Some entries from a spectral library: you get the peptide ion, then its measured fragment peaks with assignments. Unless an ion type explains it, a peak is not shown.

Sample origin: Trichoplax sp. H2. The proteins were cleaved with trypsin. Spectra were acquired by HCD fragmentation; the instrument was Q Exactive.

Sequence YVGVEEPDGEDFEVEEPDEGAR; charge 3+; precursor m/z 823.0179
BEGIN PEAKS
> moz = 175.118 I = 28.6 annotation = y1
> moz = 235.143 I = 10.3 annotation = a2
> moz = 263.137 I = 6.8 annotation = b2
> moz = 303.175 I = 14.2 annotation = y3
> moz = 322.651 I = 26.1 annotation = y6++
> moz = 399.147 I = 22.5 annotation = internal EPDG
> moz = 419.227 I = 8.2 annotation = b4
> moz = 432.219 I = 31.0 annotation = y4
> moz = 514.174 I = 10.5 annotation = internal PDGED
> moz = 644.299 I = 100.0 annotation = y6
> moz = 677.302 I = 25.8 annotation = b6
> moz = 773.334 I = 31.6 annotation = y7
> moz = 884.373 I = 9.4 annotation = y8-H2O
> moz = 902.387 I = 62.3 annotation = y8
> moz = 1001.445 I = 27.3 annotation = y9
> moz = 1190.484 I = 10.1 annotation = b11
END PEAKS
Match confidence: firm, 99%

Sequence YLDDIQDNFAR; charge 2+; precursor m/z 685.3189
BEGIN PEAKS
> moz = 120.081 I = 24.2 annotation = imm(F)
> moz = 136.076 I = 100.0 annotation = imm(Y)
> moz = 175.119 I = 42.0 annotation = y1
> moz = 249.160 I = 80.1 annotation = a2
> moz = 277.155 I = 21.8 annotation = b2
> moz = 507.267 I = 15.6 annotation = y4
> moz = 622.288 I = 6.9 annotation = y5
> moz = 750.345 I = 25.1 annotation = y6
> moz = 863.432 I = 12.5 annotation = y7
> moz = 978.450 I = 15.0 annotation = y8
> moz = 1093.490 I = 37.7 annotation = y9
END PEAKS
Match confidence: good, 90%

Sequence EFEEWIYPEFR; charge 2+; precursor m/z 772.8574
BEGIN PEAKS
> moz = 120.081 I = 27.4 annotation = imm(F)
> moz = 136.075 I = 15.6 annotation = imm(Y)
> moz = 159.091 I = 100.0 annotation = imm(W)
> moz = 175.119 I = 23.7 annotation = y1
> moz = 249.122 I = 21.7 annotation = a2
> moz = 277.117 I = 11.4 annotation = b2
> moz = 322.185 I = 15.2 annotation = y2
> moz = 388.149 I = 5.7 annotation = b3-H2O
> moz = 517.192 I = 5.9 annotation = b4-H2O
> moz = 548.284 I = 32.1 annotation = y4
> moz = 711.344 I = 44.1 annotation = y5
> moz = 824.430 I = 29.7 annotation = y6
> moz = 1010.504 I = 18.8 annotation = y7
> moz = 1139.554 I = 13.6 annotation = y8
> moz = 1268.591 I = 5.6 annotation = y9
END PEAKS
Match confidence: firm, 99%